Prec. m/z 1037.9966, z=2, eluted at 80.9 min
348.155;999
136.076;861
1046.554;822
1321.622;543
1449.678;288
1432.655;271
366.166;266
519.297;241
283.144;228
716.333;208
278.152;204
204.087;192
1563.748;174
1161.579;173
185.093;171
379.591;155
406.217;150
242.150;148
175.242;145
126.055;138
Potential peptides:
* TTYFIQC(cam)DPTETVLQMK	99%
PTMs: carbamidomethylation on C7 | Formula: C91H143N21O30S2 | Calculated monoisotopic mass: 2073.9751 Da | Matched intensity: 84% | Bond coverage: 8 of 16 | Source protein: Ubiquitin-like domain-containing protein (A0A3Q7GLH8) | Neutral mass: 2073.979 Da
Peak labels: b3-H2O (348.155), Y immonium (136.076), y9 (1046.554), y11 (1321.622), y12 (1449.678), y12-NH3 (1432.655), b3 (366.166), y4 (519.297), y12-H2O^2 (716.333), y2 (278.152), y10 (1161.579), b2-H2O (185.093), y3 (406.217), IQ internal (242.150)

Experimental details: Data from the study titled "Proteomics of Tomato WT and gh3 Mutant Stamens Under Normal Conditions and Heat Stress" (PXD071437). Organism(s): Solanum lycopersicum. Proteomes of tomato Micro-Tom wild type and gh3 mutant stamens are compared. Stamens from 10 mm buds were sampled under normal conditions and after 5 days of heat stress. The design tests genotype and heat effects. Sample details: strain: Micro-Tom; material: stamens from 10 mm floral buds. Proteins were digested with trypsin. What were the spectra measured on? Q Exactive.